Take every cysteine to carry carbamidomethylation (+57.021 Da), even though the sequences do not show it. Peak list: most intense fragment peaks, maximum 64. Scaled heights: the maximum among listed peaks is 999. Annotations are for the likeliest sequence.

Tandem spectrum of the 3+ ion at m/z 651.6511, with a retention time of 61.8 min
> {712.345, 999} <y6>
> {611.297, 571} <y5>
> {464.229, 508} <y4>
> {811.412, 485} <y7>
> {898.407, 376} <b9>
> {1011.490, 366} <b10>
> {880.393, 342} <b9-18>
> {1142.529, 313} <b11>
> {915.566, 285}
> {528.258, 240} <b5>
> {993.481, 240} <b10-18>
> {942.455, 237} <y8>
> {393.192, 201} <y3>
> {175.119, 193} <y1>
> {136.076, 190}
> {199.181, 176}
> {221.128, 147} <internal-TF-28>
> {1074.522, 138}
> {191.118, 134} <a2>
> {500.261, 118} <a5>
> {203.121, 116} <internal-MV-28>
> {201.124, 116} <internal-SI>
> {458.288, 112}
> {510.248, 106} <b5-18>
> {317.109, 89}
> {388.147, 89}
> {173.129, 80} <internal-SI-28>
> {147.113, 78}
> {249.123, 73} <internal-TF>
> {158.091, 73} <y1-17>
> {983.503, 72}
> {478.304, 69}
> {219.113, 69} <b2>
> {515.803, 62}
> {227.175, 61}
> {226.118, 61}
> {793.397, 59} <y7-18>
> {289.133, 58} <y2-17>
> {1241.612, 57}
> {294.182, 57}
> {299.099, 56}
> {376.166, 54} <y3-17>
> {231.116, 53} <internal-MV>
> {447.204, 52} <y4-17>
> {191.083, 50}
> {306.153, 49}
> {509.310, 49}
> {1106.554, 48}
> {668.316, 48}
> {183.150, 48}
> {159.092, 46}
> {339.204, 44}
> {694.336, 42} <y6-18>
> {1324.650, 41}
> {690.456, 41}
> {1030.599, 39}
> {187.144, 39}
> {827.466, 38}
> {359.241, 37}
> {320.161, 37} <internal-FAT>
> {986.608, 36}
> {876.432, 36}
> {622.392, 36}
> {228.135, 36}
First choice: AFATHPDASIMVTFASMR [99%]
PTMs: none; Chemical formula: C86H133N23O25S2; Calculated monoisotopic mass: 1951.9284 Da; Mass error: +1.6 ppm; Bond coverage: 10 of 17; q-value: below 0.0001

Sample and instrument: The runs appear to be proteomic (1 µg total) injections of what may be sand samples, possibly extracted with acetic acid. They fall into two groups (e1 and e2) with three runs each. Protein digestion was performed with trypsin. The technique used to fragment the peptides was HCD.